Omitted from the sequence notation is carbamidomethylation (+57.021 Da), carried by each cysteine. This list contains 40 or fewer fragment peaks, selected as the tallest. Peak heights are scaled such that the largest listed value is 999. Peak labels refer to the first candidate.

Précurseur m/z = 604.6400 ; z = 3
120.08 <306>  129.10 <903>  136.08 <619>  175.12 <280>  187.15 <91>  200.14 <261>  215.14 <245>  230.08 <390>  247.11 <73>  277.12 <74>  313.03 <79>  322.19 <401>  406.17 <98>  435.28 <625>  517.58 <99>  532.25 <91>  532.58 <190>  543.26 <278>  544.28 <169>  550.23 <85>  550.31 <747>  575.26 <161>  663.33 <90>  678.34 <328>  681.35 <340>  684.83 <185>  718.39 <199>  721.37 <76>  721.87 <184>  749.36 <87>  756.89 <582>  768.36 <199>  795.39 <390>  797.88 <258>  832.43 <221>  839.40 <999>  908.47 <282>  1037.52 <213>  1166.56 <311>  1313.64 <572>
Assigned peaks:
| m/z | ion |
|---|---|
| 550.31 | y4 |
| 435.28 | y3 |
| 756.89 | y12++ |
| 1313.64 | y10 |
| 322.19 | y2 |
| 795.39 | y6 |
| 681.35 | y5 |
| 1166.56 | y9 |
| 120.08 | imm(F) |
| 908.47 | y7 |
| 175.12 | y1 |
| 200.14 | AK internal |
| 1037.52 | y8 |
| 406.17 | FEE internal |
| 663.33 | y5-H2O |
| 721.37 | y11++ |
| 277.12 | FE internal |
Peptide call: [+42.0106]-TRAKFEELNMDLFR [99%]
PTMs: acetylation on the N-terminus | Calculated mass: 1810.9036 Da | Bonds covered: 12 of 13 | Protein: Endoplasmic reticulum chaperone BiP (HSPA5, P11021) | Protein positions: 323-336 | Neutral mass: 1810.898 Da | Residues the ladder does not order: T1-R2

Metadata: This one is from Homo sapiens. The technique used to fragment the peptides was HCD.